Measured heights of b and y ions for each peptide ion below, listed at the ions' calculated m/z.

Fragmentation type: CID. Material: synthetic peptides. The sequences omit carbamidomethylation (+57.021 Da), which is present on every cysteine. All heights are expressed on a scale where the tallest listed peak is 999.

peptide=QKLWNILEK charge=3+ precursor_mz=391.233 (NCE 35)
129.08	541	b2++
147.11	999	y1
195.12	134	y3++
251.67	202	y4++
257.16	38	b2
276.16	685	y2
278.67	155	b4++
308.69	269	y5++
335.69	161	b5++
389.24	121	y3
401.73	31	y6++
448.77	286	b7++
458.27	223	y7++
502.32	926	y4
513.29	491	b8++
522.32	741	y8++
556.32	194	b4
616.37	412	y5
670.37	130	b5
783.45	38	b6
802.45	38	y6
896.54	17	b7
915.53	41	y7

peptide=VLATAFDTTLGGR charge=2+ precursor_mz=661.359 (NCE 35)
213.16	95	b2
232.14	51	y2
284.20	82	b3
289.16	223	y3
385.24	92	b4
402.25	141	y4
456.28	294	b5
469.24	3	y9++
503.29	117	y5
519.76	22	y10++
555.28	199	y11++
603.35	146	b6
604.34	211	y6
611.82	45	y12++
718.38	92	b7
719.37	451	y7
819.42	57	b8
866.44	999	y8
920.47	55	b9
937.47	348	y9
1033.56	75	b10
1038.52	281	y10
1090.58	61	b11
1109.56	370	y11
1147.60	13	b12
1222.64	5	y12

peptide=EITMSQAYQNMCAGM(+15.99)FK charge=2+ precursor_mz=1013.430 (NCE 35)
294.18	89	y2
344.18	14	b3
441.22	121	y3
475.22	18	b4
498.24	331	y4
551.73	10	y9++
562.25	37	b5
569.28	272	y5
633.26	5	y10++
690.31	71	b6
729.31	673	y6
732.81	17	y12++
761.35	218	b7
776.32	107	y13++
841.84	192	y14++
860.35	447	y7
892.37	492	y15++
924.41	251	b8
974.39	778	y8
1052.47	182	b9
1102.45	846	y9
1166.51	127	b10
1265.51	999	y10
1297.56	275	b11
1336.55	648	y11
1457.59	62	b12
1464.61	224	y12
1528.62	97	b13
1551.64	238	y13
1585.64	68	b14
1682.68	21	y14
1732.68	94	b15
1783.73	21	y15
1879.75	50	b16
1896.81	2	y16

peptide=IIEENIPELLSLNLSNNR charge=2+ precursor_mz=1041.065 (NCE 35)
289.16	2	y2
356.22	18	b3
403.20	16	y3
485.26	18	b4
490.24	65	y4
572.33	2	y10++
599.30	96	b5
603.32	63	y5
685.38	20	y12++
712.39	241	b6
717.36	198	y6
798.94	2	y14++
809.44	18	b7
830.45	87	y7
863.46	17	y15++
917.48	327	y8
927.98	31	y16++
938.48	58	b8
984.52	20	y17++
1030.56	105	y9
1051.57	42	b9
1143.65	65	y10
1164.65	189	b10
1251.68	60	b11
1272.69	14	y11
1364.77	56	b12
1369.74	999	y12
1478.81	30	b13
1482.83	34	y13
1591.89	66	b14
1596.87	22	y14
1678.93	10	b15
1725.91	6	y15
1792.97	16	b16
1854.96	4	y16
1907.01	10	b17

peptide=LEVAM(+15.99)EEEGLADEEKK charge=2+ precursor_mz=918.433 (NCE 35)
275.21	68	y2
342.20	49	b3
404.25	64	y3
413.24	34	b4
445.23	27	y8++
533.29	261	y4
560.27	35	b5
574.28	9	y10++
638.80	11	y11++
648.32	245	y5
689.32	65	b6
712.32	165	y12++
719.36	400	y6
747.84	484	y13++
797.37	999	y14++
818.36	113	b7
832.44	110	y7
845.38	22	b15++
861.89	139	y15++
889.46	746	y8
947.40	140	b8
1004.42	61	b9
1018.51	340	y9
1117.51	138	b10
1147.55	352	y10
1188.55	92	b11
1276.59	321	y11
1303.57	159	b12
1423.63	144	y12
1432.61	38	b13
1494.66	115	y13
1561.66	90	b14
1593.73	32	y14
1689.75	28	b15
1722.77	1	y15

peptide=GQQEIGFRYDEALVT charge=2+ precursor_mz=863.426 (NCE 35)
314.15	10	b3
332.22	7	y3
403.26	7	y4
443.19	15	b4
532.30	11	y5
540.27	8	b9++
556.27	24	b5
557.28	8	y9++
613.29	14	b6
642.34	5	y11++
647.32	41	y6
662.30	15	b11++
697.82	33	b12++
706.86	8	y12++
754.36	413	b13++
760.36	31	b7
770.89	31	y13++
803.90	999	b14++
810.39	66	y7
834.92	58	y14++
916.46	86	b8
966.49	53	y8
1079.53	87	b9
1113.56	31	y9
1170.58	93	y10
1194.55	29	b10
1283.66	25	y11
1323.60	45	b11
1394.63	33	b12
1412.71	14	y12
1507.72	35	b13
1540.76	4	y13
1606.79	1	b14

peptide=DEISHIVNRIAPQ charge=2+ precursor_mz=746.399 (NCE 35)
244.13	452	y2
245.08	78	b2
315.17	83	y3
348.17	3	b6++
349.70	1	y6++
358.16	12	b3
399.24	3	y7++
428.25	11	y4
445.19	13	b4
524.31	92	y9++
532.78	119	b9++
567.82	110	y10++
582.25	156	b5
584.35	75	y5
589.32	145	b10++
624.84	388	b11++
673.36	209	b12++
688.89	138	y12++
695.34	303	b6
698.39	254	y6
794.40	111	b7
797.46	602	y7
908.45	41	b8
910.55	322	y8
1047.61	105	y9
1064.55	62	b9
1134.64	96	y10
1177.63	187	b10
1247.72	8	y11
1248.67	999	b11
1345.72	9	b12
1376.76	1	y12

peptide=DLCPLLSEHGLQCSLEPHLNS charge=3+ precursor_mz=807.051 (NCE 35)
229.12	3	b2
284.15	14	y5++
333.18	5	y3
389.15	144	b3
405.21	2	y7++
470.24	14	y4
486.20	6	b4
528.74	14	y9++
533.26	5	b9++
567.29	103	y5
592.77	9	y10++
599.29	23	b5
618.31	14	b11++
649.31	17	y11++
677.82	31	y12++
682.34	30	b12++
696.33	113	y6
712.37	41	b6
746.35	63	y13++
762.35	43	b13++
799.40	4	b7
809.42	2	y7
810.88	6	y14++
854.39	138	y15++
862.41	87	b15++
896.45	39	y8
910.93	47	y16++
926.93	152	b16++
928.44	34	b8
967.48	33	y17++
975.46	23	b17++
1016.00	999	y18++
1043.99	82	b18++
1056.48	40	y9
1065.50	9	b9
1096.02	195	y19++
1100.53	51	b19++
1122.52	6	b10
1152.56	9	y20++
1157.55	18	b20++
1184.54	10	y10
1235.61	13	b11
1297.62	4	y11
1354.64	6	y12
1363.67	7	b12
1491.70	1	y13
1610.73	1	b14
1723.81	1	b15

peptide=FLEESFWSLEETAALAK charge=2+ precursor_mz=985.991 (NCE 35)
331.23	64	y3
390.20	37	b3
402.27	90	y4
416.72	4	y8++
473.27	63	y9++
473.31	63	y5
519.24	84	b4
574.36	110	y6
606.28	116	b5
683.36	3	y12++
703.40	184	y7
753.35	132	b6
791.39	3	y14++
832.44	412	y8
855.91	62	y15++
912.46	56	y16++
939.42	248	b7
945.53	311	y9
1026.46	66	b8
1032.56	999	y10
1139.54	82	b9
1218.64	808	y11
1268.58	61	b10
1365.70	258	y12
1397.63	45	b11
1452.74	192	y13
1498.67	31	b12
1569.71	33	b13
1581.78	92	y14
1640.75	64	b14
1710.82	40	y15
1753.83	56	b15
1824.87	29	b16

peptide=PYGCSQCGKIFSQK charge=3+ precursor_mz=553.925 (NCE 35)
181.61	1	y3++
255.14	1	y4++
261.12	58	b2
275.17	3	y2
311.68	4	y5++
318.14	12	b3
362.20	19	y3
375.73	5	y6++
404.24	6	y7++
478.18	18	b4
484.26	12	y8++
509.27	51	y4
548.28	34	y9++
565.21	8	b5
576.25	17	b10++
591.80	52	y10++
622.36	40	y5
649.79	4	b11++
671.82	55	y11++
693.27	29	b6
693.30	29	b12++
700.33	999	y12++
750.45	8	y6
757.33	22	b13++
781.86	414	y13++
807.47	21	y7
853.30	7	b7
910.32	6	b8
967.50	18	y8
1038.41	19	b9
1095.56	1	y9
1151.50	3	b10
1182.59	4	y10
1298.57	1	b11

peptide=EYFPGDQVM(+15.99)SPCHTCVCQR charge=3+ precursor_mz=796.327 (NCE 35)
293.11	59	b2
303.18	4	y2
412.18	6	y6++
440.18	48	b3
463.21	7	y3
480.71	4	y7++
537.23	12	b4
562.28	3	y4
594.26	9	b5
609.25	54	y9++
652.77	40	y10++
709.28	16	b6
722.31	9	y5
726.29	96	y11++
775.82	69	y12++
823.35	5	y6
837.34	6	b7
839.85	75	y13++
897.36	29	y14++
913.35	2	b15++
925.87	38	y15++
936.41	4	b8
960.41	2	y7
974.40	999	y16++
1047.93	120	y17++
1083.45	8	b9
1106.93	5	b18++
1120.44	3	y8
1129.47	5	y18++
1170.48	3	b10
1217.50	2	y9
1267.53	1	b11

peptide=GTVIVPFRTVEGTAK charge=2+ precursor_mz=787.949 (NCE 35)
258.14	31	b3
319.20	6	y3
353.19	43	y7++
371.23	91	b4
376.22	93	y4
431.24	2	y8++
435.76	3	b8++
470.30	55	b5
486.29	9	b9++
505.26	55	y5
553.30	110	y10++
567.35	15	b6
600.34	24	b11++
602.84	113	y11++
604.33	12	y6
659.38	124	y12++
679.38	9	b13++
705.38	29	y7
708.91	107	y13++
714.42	21	b7
759.44	170	y14++
861.48	25	y8
870.52	57	b8
971.57	19	b9
1008.55	37	y9
1070.64	44	b10
1105.60	999	y10
1199.68	179	b11
1204.67	204	y11
1256.70	18	b12
1317.75	41	y12
1357.75	58	b13
1416.82	15	y13
1428.78	127	b14

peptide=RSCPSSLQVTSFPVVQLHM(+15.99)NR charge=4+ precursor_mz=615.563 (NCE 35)
175.12	3	y1
229.45	21	y5+++
244.14	26	b2
251.12	39	b4++
272.14	10	y6+++
287.13	10	y4++
289.16	10	y2
294.63	20	b5++
305.16	3	y7+++
338.15	18	b6++
338.18	18	y8+++
370.53	35	y9+++
394.69	132	b7++
404.17	63	b3
419.56	5	y10+++
436.20	20	y3
457.24	32	y7++
458.72	165	b8++
482.25	65	y12+++
501.22	64	b4
506.77	36	y8++
508.25	574	b9++
515.27	120	y13+++
555.30	460	y9++
558.78	442	b10++
573.26	60	y4
588.26	139	b5
595.65	148	y15+++
602.29	160	b11++
624.66	11	y16+++
628.83	362	y10++
672.35	483	y11++
675.29	135	b6
675.35	135	b18+++
675.83	95	b12++
686.34	79	y5
722.87	999	y12++
724.35	287	b13++
724.36	287	b19+++
739.37	107	y19+++
762.38	26	b20+++
768.38	41	y20+++
772.41	462	y13++
773.89	268	b14++
788.37	140	b7
814.40	35	y6
836.44	362	y14++
887.45	7	b16++
892.98	3	y15++
913.47	15	y7
916.43	129	b8
936.49	10	y16++
980.01	8	y17++
1012.52	8	b18++
1012.54	8	y8
1015.50	40	b9
1028.54	6	y18++
1086.04	3	b19++
1109.59	1	y9
1116.55	3	b10
1203.58	5	b11